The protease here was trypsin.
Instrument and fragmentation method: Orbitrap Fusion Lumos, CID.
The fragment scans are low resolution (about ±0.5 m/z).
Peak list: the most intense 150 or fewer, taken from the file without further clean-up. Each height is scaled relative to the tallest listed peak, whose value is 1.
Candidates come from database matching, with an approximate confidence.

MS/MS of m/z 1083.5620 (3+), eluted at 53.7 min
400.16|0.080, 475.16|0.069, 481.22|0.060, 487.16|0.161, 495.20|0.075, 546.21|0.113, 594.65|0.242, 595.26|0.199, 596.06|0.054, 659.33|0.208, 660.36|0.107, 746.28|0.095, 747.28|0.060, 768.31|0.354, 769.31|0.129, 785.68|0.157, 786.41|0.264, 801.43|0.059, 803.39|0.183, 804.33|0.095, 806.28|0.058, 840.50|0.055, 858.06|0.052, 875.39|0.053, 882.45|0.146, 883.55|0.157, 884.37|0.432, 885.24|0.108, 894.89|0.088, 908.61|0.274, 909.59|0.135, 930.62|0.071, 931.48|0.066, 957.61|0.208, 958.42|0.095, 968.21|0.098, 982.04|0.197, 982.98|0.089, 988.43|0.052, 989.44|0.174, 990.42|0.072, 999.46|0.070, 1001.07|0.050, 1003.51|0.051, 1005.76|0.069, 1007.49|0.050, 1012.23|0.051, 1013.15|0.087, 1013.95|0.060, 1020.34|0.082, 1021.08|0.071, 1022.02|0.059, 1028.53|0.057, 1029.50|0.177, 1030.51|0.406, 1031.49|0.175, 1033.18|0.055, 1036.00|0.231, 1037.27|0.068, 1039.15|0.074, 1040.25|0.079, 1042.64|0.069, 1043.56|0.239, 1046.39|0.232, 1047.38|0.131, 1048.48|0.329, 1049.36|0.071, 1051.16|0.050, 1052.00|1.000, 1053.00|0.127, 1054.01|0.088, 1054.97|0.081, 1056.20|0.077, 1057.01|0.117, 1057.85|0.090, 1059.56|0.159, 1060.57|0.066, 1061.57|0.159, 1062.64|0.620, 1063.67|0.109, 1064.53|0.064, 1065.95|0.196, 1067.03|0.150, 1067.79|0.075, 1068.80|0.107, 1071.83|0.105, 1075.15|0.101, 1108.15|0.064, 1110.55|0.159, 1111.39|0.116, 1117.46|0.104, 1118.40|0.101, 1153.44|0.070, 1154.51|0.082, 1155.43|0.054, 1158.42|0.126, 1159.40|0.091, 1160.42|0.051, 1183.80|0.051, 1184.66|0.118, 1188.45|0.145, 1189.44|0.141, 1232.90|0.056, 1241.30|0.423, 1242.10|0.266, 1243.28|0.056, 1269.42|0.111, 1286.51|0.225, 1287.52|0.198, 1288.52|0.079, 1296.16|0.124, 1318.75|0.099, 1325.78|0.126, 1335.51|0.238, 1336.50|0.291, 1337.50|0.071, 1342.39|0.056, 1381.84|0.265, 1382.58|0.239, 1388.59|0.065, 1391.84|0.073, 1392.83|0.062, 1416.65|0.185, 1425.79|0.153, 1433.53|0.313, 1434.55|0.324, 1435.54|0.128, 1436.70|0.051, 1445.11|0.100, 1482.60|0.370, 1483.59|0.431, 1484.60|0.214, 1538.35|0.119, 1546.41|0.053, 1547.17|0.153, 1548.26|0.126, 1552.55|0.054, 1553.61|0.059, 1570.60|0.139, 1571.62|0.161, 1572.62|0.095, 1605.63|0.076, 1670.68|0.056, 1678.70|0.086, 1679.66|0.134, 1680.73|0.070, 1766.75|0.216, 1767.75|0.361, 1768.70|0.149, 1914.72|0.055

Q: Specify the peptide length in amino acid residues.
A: Length: 26 residues.

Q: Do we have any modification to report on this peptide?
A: Yes. Mods: a TMT 6/10/11-plex tag on the N-terminus.

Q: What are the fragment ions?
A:
y3 +PQR	400.16
y4 +S	487.16
y7 +PAL	768.31
y8 +N	882.45
y9 +F	1029.50
y10 +E	1158.42
y11 +Q	1286.51
y12 +F	1433.53
y13 +H	1570.60
y13^2	785.68
y15 +PV	1766.75
y15^2	884.37
y16^2 +F	957.61
y25^2	1445.11
b2 +[+229.1629]-MN	475.16
b3 +A	546.21
b4 +I	659.33
b5 +S	746.28
b6 +G	803.39
b7 +W	989.44
b8 +Q	1117.46
b9 +A	1188.45
b10 +F	1335.51
b11 +F	1482.60
b13 +PV	1678.70
b14^2 +H	908.61
b15^2 +F	982.04
b16^2 +Q	1046.39
b17^2 +E	1110.55
b19^2 +FN	1241.30
b22^2 +PAL	1381.84
y13-17	1553.61
b4 13C	660.36
b5 13C	747.28
y7 13C	769.31
b6 13C	804.33
b7 13C	990.42
y10 13C	1159.40
y11 13C	1287.52
y12 13C	1434.55
y13 13C	1571.62

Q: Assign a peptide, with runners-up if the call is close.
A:
1) [+229.1629]-MNAISGWQAFFPVHFQEFNPALSPQR (fairly confident)

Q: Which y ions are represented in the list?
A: y3, y4, y7, y8, y9, y10, y11, y12, y13, y15, y16 and y25.